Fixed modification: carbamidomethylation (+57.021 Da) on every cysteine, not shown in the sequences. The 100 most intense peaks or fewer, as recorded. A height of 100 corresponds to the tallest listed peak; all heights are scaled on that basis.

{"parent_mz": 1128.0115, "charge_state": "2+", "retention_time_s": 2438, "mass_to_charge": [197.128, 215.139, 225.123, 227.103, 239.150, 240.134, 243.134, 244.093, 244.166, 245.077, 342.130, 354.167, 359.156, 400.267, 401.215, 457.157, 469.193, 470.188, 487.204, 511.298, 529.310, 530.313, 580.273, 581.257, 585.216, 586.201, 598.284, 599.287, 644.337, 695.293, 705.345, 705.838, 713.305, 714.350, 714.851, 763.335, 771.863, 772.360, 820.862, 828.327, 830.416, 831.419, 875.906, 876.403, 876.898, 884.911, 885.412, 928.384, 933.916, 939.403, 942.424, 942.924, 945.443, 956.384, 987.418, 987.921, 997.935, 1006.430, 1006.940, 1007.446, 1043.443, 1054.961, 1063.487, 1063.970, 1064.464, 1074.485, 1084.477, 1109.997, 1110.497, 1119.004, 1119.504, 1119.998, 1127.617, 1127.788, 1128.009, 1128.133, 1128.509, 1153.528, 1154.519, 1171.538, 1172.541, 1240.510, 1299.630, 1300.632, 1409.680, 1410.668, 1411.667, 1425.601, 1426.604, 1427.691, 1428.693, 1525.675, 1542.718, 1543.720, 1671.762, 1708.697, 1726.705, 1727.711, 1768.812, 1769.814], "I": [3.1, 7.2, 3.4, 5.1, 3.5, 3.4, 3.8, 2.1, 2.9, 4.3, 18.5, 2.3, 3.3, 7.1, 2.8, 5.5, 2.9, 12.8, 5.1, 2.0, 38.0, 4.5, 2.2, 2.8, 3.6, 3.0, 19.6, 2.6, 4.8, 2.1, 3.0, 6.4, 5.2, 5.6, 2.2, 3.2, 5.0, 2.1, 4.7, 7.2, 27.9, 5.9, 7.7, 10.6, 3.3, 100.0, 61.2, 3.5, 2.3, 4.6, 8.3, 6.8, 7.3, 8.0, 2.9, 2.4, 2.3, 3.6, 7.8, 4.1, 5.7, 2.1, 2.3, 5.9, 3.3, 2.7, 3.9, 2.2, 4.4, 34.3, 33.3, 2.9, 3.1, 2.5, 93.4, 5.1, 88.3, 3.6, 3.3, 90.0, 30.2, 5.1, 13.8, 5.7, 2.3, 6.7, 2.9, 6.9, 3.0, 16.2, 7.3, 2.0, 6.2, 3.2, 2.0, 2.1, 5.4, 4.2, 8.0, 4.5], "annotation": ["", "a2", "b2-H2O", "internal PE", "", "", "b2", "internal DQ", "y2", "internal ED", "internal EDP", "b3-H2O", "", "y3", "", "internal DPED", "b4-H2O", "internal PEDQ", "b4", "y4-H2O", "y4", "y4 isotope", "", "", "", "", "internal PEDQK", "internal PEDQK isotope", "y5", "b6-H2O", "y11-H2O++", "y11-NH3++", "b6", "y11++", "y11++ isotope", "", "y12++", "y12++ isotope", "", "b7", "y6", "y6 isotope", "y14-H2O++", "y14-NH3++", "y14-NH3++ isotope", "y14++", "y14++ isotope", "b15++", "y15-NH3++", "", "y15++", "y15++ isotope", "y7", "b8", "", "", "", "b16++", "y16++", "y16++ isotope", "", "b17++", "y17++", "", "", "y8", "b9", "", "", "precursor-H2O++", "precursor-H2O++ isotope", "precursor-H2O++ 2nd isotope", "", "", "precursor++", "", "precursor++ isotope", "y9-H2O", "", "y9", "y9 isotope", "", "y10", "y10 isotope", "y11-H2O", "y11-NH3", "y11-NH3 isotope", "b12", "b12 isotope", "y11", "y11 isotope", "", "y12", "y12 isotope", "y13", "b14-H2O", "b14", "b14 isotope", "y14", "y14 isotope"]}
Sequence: EIEDPEDQKPEDWDERPK
Estimated probability: 99%
Other possibilities: -
Molecular formula: C96H143N25O38
Precursor mass error: +2.6 ppm
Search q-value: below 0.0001
Precursor neutral mass: 2254.008 Da
Residues the ladder does not order: none

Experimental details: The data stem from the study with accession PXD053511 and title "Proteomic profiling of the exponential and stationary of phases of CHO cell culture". Sample origin: Cricetulus griseus. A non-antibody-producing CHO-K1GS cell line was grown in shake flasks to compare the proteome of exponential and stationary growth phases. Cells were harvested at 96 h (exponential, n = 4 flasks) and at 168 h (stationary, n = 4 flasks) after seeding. Experimental condition: strain: CHO-K1GS (non-antibody producing); material: cell pellet; medium: CD FortiCHO with 4 mM L-glutamine; treatment: cycloheximide before harvest; dose: 100 µg/ml for 5 min; time: 96 h (exponential phase). The sample was digested using trypsin. Instrument and fragmentation method: Orbitrap Eclipse, HCD.